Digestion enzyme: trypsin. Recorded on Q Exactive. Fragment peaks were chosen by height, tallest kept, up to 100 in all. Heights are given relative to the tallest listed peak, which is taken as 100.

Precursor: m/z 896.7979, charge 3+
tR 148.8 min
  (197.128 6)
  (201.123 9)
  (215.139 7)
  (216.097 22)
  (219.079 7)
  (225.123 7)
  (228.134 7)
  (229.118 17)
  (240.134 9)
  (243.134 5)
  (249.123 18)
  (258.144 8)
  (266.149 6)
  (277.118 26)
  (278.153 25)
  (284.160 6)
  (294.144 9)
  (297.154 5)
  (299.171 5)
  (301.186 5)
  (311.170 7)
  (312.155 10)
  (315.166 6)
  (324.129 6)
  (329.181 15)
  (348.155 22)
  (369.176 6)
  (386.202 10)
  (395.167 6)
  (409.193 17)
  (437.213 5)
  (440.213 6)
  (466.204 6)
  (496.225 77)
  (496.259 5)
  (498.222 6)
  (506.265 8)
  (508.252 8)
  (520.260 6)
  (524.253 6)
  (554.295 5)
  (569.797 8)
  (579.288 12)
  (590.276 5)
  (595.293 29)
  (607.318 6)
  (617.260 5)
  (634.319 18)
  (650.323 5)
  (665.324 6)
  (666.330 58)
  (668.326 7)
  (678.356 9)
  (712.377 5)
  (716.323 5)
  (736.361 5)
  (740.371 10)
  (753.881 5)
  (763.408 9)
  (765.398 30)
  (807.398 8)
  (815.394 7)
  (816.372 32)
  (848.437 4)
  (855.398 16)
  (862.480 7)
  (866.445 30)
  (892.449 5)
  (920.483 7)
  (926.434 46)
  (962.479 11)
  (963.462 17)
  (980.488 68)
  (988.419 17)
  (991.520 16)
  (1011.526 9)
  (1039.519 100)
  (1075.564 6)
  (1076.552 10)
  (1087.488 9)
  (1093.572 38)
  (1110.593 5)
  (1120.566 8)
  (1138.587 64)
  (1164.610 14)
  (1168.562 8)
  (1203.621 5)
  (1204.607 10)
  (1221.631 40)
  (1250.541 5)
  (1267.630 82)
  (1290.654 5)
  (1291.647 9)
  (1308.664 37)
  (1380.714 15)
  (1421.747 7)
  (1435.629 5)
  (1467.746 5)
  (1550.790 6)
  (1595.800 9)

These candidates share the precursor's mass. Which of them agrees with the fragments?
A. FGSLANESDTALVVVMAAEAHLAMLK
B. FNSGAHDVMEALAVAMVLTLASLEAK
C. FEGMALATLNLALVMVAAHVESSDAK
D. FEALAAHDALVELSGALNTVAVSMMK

D, that is, FEALAAHDALVELSGALNTVAVSMMK.

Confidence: 99%
Annotation: b10 = 1039.519; b12 = 1267.630; y4 = 496.225; y9 = 980.488; b11 = 1138.587; y6 = 666.330; b9 = 926.434; y12 = 1221.631; y10 = 1093.572; y13 = 1308.664; y7 = 765.398; y8 = 866.445; y5 = 595.293; b2 = 277.118; y2 = 278.153; internal-NT = 216.097; b3 = 348.155; a2 = 249.123; b12 2+ = 634.319; y3 = 409.193; internal-VE = 229.118; y9-NH3 = 963.462; b8 = 855.398; b13 = 1380.714; internal-LNT = 329.181; y11 = 1164.610; b7 = 740.371; y10-NH3 = 1076.552; internal-NTVA = 386.202; y12-NH3 = 1204.607; b16 = 1595.800; internal-LS = 201.123; internal-LSG-H2O = 240.134; y13-NH3 = 1291.647; a10 = 1011.526; b11-H2O = 1120.566; b11 2+ = 569.797; internal-LSG = 258.144; internal-EL-H2O = 225.123; internal-EL-CO = 215.139; internal-LN = 228.134; internal-SM = 219.079; y14 = 1421.747; internal-LNT-H2O = 311.170; b10 2+ = 520.260; internal-NTV = 315.166; internal-AHD = 324.129; internal-AAHD = 395.167; y10-H2O = 1075.564; y15 = 1550.790; b15-H2O 2+ = 753.881; internal-EL = 243.134; y13-H2O = 1290.654; a7 = 712.377; a11 = 1110.593; internal-HDAL = 437.213; b14 = 1467.746; internal-NTV-H2O = 297.154; y12-H2O = 1203.621; internal-ALN = 299.171; y8-H2O = 848.437